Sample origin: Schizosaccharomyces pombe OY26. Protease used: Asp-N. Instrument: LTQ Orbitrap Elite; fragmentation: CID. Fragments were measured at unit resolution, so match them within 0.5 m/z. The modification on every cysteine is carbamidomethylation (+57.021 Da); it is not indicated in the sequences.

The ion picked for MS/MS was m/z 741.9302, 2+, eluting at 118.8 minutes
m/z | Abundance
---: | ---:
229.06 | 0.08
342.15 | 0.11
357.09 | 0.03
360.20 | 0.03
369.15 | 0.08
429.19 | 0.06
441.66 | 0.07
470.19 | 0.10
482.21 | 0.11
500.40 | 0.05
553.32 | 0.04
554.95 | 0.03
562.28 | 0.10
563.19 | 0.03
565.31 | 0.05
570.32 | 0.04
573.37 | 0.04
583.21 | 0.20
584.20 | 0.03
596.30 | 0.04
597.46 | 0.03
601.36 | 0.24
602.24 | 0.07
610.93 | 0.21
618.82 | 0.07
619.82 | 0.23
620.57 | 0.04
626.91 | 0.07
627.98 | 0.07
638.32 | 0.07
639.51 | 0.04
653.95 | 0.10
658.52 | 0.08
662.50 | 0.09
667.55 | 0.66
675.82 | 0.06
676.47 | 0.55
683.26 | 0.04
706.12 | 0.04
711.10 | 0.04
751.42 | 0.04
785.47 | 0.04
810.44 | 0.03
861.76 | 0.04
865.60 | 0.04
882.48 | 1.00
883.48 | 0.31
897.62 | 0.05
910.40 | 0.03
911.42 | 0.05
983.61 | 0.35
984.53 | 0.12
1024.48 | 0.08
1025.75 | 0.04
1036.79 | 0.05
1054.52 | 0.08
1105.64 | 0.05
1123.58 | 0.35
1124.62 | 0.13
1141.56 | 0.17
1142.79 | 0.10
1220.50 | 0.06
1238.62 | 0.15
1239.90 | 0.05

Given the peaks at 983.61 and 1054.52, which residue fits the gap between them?
Between the peaks lies a gap of 70.91, matching alanine (A), for which the residue mass is 71.04.

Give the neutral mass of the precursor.
It comes to 1481.846 Da, via (m/z − 1.00728) × 2.

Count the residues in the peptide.
It has 14 residues.

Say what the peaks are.
882.48 y8; 667.55 b13-H2O++; 676.47 b13++; 1123.58 b11; 983.61 y9; 883.48 y8 isotope; 601.36 b6; 619.82 b12++; 610.93 b12-H2O++; 583.21 b6-H2O; 1141.56 y11; 1238.62 b12; 984.53 y9 isotope; 342.15 b3; 482.21 b5-H2O; 562.28 b11++ or y11-H2O++; 229.06 b2; 1054.52 y10; 1024.48 b10; 627.98 y12++; 602.24 b6 isotope; 429.19 b4; 911.42 b9; 1105.64 b11-H2O; 573.37 a6; 785.47 y7; 360.20 y3

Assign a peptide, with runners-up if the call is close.
DLLSATPGRLVDLI
Est. probability: 99%